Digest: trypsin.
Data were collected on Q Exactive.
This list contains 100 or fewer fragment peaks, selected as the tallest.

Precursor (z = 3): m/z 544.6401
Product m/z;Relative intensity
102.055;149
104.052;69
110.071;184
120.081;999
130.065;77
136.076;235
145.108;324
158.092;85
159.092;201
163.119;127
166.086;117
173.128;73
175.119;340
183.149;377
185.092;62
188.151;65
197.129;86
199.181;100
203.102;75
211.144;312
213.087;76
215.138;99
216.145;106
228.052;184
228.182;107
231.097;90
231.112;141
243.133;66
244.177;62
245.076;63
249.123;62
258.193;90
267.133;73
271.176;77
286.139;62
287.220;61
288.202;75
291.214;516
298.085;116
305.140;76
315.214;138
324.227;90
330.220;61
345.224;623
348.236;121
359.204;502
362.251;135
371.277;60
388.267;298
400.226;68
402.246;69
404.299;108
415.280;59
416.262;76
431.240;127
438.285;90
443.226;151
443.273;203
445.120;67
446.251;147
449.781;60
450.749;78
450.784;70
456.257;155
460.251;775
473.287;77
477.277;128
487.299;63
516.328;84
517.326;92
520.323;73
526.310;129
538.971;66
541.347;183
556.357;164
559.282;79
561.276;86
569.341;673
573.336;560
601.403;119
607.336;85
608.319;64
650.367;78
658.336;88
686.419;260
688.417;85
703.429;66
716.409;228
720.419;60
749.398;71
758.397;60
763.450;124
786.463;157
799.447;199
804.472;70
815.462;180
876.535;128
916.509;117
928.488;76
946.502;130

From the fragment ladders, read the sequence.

The precursor ion at m/z 544.6401 carries charge 3+, so its neutral mass is 1630.898 Da.

The y-ion series, read from the C-terminus, with a start of 19.018 (water plus a proton):
y1 175.119: +156.101 = R
y2 288.202: +113.083 = L/I
y3 345.224: +57.022 = G
y4 460.251: +115.027 = maybe D
y5 573.336: +113.085 = L/I
y6 686.419: +113.083 = L/I
y7 815.462: +129.043 = E
y8 916.509: +101.047 = T
Subtract the last y ion from the whole peptide (MH+): 715.40 = a stretch that the mass alone does not identify

Reading from the N-terminal end, the b series starts at a proton (1.007):
b1 244.177: +243.170 = V with the terminal +144.10
b2 359.204: +115.027 = D
b3 456.257: +97.053 = P
b4 569.341: +113.084 = L/I
b5 716.409: +147.068 = F
b7 946.502: +230.093 = possibly E + T, or M + V

What the steps support is [iTRAQ4plex]-VDPLFTELL[115.027 Da]GLR; they leave the rest open. I and L are not distinguished.

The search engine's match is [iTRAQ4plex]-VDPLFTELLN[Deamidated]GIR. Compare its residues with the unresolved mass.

115.027 Da is N[Deamidated], whose residues add up to 115.027.
Total: 1630.905 Da calculated, 1630.898 Da from the precursor.

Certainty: confident, 99%
Matched peaks:
175.119  y1
288.202  y2
345.224  y3
460.251  y4
573.336  y5
686.419  y6
815.462  y7
916.509  y8
244.177  b1
359.204  b2
456.257  b3
569.341  b4
716.409  b5
946.502  b7
158.092  y1-NH3
271.176  y2-NH3
443.226  y4-NH3
799.447  b6-H2O
928.488  b7-H2O
541.347  a4
688.417  a5
538.971  parent-NH3 3+
183.149  int PL-CO
185.092  int DP-CO
203.102  int TE-CO
211.144  int PL
213.087  int DP
215.138  int EL-CO
231.097  int TE
231.112  int FT-H2O
243.133  int EL
249.123  int FT
286.139  int LN[Deamidated]G
102.055  imm(E)
120.081  imm(F)
145.108  whole tag